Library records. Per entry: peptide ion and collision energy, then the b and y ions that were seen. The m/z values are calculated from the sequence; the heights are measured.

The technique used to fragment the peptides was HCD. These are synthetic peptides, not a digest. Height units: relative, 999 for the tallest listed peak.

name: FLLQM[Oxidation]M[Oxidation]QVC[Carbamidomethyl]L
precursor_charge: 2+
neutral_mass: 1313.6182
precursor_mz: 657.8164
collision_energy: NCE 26
moz: [132.102,261.160,292.133,374.244,391.201,502.302,649.338,796.373,924.432,1023.500,1183.531]
intensity: [90,160,999,70,60,40,100,90,330,440,60]
ann: ["y1+","b2+","y2+","b3+","y3+","b4+","b5+","b6+","b7+","b8+","b9+"]

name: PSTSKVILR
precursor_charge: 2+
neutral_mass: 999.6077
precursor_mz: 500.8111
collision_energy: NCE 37
moz: [175.119,185.092,286.140,288.203,314.729,358.245,401.287,408.769,452.285,500.355,501.267,628.450,715.482,816.530,826.503,903.562]
intensity: [879,230,60,100,60,130,260,100,400,849,699,260,579,649,110,999]
ann: ["y1+","b2+","b3+","y2+","y5++","y6++","y3+","y7++","y8++","y4+","b5+","y5+","y6+","y7+","b8+","y8+"]

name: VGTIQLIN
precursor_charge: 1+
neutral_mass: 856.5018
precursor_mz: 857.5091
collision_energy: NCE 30
moz: [133.061,157.097,246.145,258.145,371.229,487.287,499.287,612.372,725.456]
intensity: [139,55,278,638,472,305,763,999,208]
ann: ["y1+","b2+","y2+","b3+","b4+","y4+","b5+","b6+","b7+"]

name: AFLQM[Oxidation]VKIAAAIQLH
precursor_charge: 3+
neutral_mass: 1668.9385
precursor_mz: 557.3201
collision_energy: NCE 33
moz: [156.077,219.113,255.655,269.161,291.174,332.197,397.219,417.731,474.273,482.801,509.791,510.303,532.335,545.310,581.341,605.852,607.291,652.378,669.882,701.400,706.359,723.415,726.424,799.958,834.454,836.499,947.538,964.594,1063.662,1210.698]
intensity: [999,519,20,320,10,50,150,30,20,40,10,150,20,10,170,140,50,220,150,20,90,200,370,40,40,110,30,60,30,10]
ann: ["y1+","b2+","y4++","y2+","y5++","b3+","y3+","b7++","b8++","y9++","b9++","y4+","y10++","b10++","y5+","y11++","b5+","y6+","y12++","b13++","b6+","y7+","y13++","y14++","b7+","y8+","b8+","y9+","y10+","y11+"]

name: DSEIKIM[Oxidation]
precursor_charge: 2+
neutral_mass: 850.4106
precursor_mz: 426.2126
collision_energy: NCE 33
moz: [166.053,203.066,279.137,332.109,407.232,520.316,649.359,686.372,736.391]
intensity: [360,280,739,70,999,959,300,10,30]
ann: ["y1+","b2+","y2+","b3+","y3+","y4+","y5+","b6+","y6+"]

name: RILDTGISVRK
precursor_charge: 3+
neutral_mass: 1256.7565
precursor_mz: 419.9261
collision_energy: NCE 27
moz: [147.113,245.161,270.192,300.179,301.703,303.214,328.690,330.214,380.737,383.277,402.282,428.748,489.314,498.303,556.333,599.351,602.398,656.373,659.420,760.468,769.457]
intensity: [20,130,40,20,70,30,10,80,170,70,90,20,999,380,40,70,130,819,150,20,60]
ann: ["y1+","y4++","b2+","b5++","y5++","y2+","b6++","y6++","y7++","b3+","y3+","b8++","y4+","b4+","b10++","b5+","y5+","b6+","y6+","y7+","b7+"]

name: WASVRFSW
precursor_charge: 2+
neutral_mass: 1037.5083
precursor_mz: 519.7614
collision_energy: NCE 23
moz: [205.097,258.124,292.129,345.156,417.716,439.198,595.299,600.325,694.367,747.394,781.399,834.426,852.436]
intensity: [140,519,50,60,30,20,90,40,100,30,999,130,340]
ann: ["y1+","b2+","y2+","b3+","b7++","y3+","y4+","b5+","y5+","b6+","y6+","b7+","y7+"]